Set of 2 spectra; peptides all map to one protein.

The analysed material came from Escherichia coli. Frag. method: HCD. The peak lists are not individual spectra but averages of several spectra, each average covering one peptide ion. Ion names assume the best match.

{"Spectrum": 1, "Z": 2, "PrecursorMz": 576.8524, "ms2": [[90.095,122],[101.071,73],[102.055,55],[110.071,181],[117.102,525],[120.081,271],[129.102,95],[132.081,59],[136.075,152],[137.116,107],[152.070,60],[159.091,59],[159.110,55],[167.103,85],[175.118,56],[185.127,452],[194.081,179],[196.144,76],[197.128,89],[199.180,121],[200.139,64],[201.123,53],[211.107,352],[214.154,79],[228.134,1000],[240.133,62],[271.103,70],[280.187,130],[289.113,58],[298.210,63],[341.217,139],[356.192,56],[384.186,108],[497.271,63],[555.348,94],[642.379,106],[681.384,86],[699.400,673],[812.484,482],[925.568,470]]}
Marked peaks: 185.127 y1+, 298.210 y2+, 555.348 y5+, 642.379 y6+, 699.400 y7+, 812.484 y8+, 925.568 y9+, 228.134 b2+, 341.217 b3+, 681.384 y7-H2O+, 211.107 b2-NH3+, 200.139 a2+, 201.123 int SI, 289.113 int GSGS, 101.071 immonium Q
Best hit: VQLLGSGSILR[Label:13C(6)15N(4)] (confidence 0.99)

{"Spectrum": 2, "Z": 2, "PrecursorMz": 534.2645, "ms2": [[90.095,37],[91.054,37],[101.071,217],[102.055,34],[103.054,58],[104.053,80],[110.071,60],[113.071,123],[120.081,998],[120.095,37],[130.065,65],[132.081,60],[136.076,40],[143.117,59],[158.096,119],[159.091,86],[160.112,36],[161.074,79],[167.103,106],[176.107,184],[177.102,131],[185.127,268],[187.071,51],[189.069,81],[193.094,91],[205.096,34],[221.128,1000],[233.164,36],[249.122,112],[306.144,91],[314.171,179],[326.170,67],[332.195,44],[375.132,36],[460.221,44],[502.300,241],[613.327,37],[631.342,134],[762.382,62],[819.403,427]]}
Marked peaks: 185.127 y1+, 332.195 y2+, 502.300 y4+, 631.342 y5+, 762.382 y6+, 819.403 y7+, 249.122 b2+, 306.144 b3+, 613.327 y5-H2O+, 221.128 a2+, 161.074 int GM-CO, 177.102 int FG-CO, 187.071 int EG, 189.069 int GM, 205.096 int FG, 375.132 int GMEG, 102.055 immonium E, 104.053 immonium M, 120.081 immonium F
Best hit: TFGMEGLFR[Label:13C(6)15N(4)] (confidence 0.99)

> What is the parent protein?
Pyruvate dehydrogenase E1 component (aceE, P0AFG8).

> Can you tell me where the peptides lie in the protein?
TFGMEGLFR (526-534), VQLLGSGSILR (727-737).

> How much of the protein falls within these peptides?
covered=20; length=887 residues; coverage=2%